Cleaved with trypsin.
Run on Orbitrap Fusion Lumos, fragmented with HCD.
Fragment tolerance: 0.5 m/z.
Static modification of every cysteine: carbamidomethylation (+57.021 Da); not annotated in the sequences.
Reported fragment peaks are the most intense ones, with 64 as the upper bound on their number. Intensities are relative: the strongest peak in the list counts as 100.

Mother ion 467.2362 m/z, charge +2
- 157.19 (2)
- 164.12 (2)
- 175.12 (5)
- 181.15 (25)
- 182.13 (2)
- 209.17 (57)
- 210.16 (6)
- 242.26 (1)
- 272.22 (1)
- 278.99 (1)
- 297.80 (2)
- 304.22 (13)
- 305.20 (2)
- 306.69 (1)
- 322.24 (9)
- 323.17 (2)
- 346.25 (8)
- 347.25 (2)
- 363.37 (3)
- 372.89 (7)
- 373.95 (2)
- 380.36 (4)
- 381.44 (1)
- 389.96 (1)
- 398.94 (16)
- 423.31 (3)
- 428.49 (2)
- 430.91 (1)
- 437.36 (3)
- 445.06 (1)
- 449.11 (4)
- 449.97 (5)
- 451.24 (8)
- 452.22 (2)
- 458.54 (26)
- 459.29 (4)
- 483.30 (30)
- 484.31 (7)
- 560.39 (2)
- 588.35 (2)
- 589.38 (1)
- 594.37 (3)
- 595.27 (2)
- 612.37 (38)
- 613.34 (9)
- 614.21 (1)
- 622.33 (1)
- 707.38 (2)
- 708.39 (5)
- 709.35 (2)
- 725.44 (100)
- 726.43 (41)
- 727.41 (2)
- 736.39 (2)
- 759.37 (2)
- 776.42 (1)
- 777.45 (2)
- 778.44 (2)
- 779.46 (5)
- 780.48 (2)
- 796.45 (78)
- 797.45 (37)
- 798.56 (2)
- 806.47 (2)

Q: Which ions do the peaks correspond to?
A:
m/z 157.19: y(1)-H2O
m/z 175.12: y(1)
m/z 181.15: a(2)
m/z 209.17: b(2)
m/z 304.22: b(3)-H2O
m/z 322.24: b(3)
m/z 346.25: y(3)
m/z 363.37: y(6) 2+
m/z 398.94: y(7) 2+
m/z 423.31: a(4)
m/z 451.24: b(4)
m/z 452.22: b(4) 13C
m/z 458.54: prec-H2O 2+
m/z 483.30: y(4)
m/z 484.31: y(4) 13C
m/z 588.35: b(5)
m/z 589.38: b(5) 13C
m/z 594.37: y(5)-H2O
m/z 612.37: y(5)
m/z 613.34: y(5) 13C
m/z 708.39: y(6)-NH3
m/z 709.35: y(6)-NH3 13C
m/z 725.44: y(6)
m/z 726.43: y(6) 13C
m/z 759.37: b(7)
m/z 778.44: y(7)-H2O
m/z 779.46: y(7)-NH3
m/z 780.48: y(7)-NH3 13C
m/z 796.45: y(7)
m/z 797.45: y(7) 13C

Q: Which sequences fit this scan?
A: HAIEHGNR
How sure: high, 99%

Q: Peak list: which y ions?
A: y1, y3, y4, y5, y6 and y7.

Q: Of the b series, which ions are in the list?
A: b2, b3, b4, b5 and b7.

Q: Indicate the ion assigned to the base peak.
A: Peak at m/z 725.44, assigned y(6): the last 6 residues (IEHGNR), charge 1+.

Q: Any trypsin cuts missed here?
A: Zero.